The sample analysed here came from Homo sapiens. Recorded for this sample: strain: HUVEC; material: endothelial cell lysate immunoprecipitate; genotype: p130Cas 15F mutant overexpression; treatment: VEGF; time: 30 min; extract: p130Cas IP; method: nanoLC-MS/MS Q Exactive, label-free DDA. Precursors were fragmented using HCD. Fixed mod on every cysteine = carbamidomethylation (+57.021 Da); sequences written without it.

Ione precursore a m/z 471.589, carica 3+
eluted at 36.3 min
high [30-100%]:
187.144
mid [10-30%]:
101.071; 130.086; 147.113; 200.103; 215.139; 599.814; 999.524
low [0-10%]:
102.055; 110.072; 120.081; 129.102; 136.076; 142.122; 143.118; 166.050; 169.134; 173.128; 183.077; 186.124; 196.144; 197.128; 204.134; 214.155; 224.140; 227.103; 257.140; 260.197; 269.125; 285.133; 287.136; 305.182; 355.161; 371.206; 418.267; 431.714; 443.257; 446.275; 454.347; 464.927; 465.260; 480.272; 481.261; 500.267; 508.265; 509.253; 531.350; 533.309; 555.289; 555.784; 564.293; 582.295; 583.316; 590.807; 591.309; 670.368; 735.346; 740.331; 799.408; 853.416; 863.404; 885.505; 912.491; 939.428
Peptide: TIAQSLEHSWIK (confidence 99%)
Modifications: none; Formula: C64H101N17O19; Theoretical neutral mass: 1411.7460 Da; Backbone bonds with an ion: 10 of 11; Taxon: Homo sapiens
Peaks accounted for: 187.144: a2, 599.814: y10^2, 999.524: y8, 147.113: y1, 200.103: int(AQ), 215.139: b2, 101.071: Imm-Q, 130.086: y1-17, 129.102: y1-18, 555.784: y9-17^2, 500.267: y8^2, 197.128: b2-18, 110.072: Imm-H, 799.408: y6, 670.368: y5, 260.197: y2, 533.309: y4, 555.289: y9-18^2, 912.491: y7, 287.136: int(AQS), 269.125: int(AQS-18), 564.293: y9^2, 446.275: y3, 102.055: Imm-E, 590.807: y10-18^2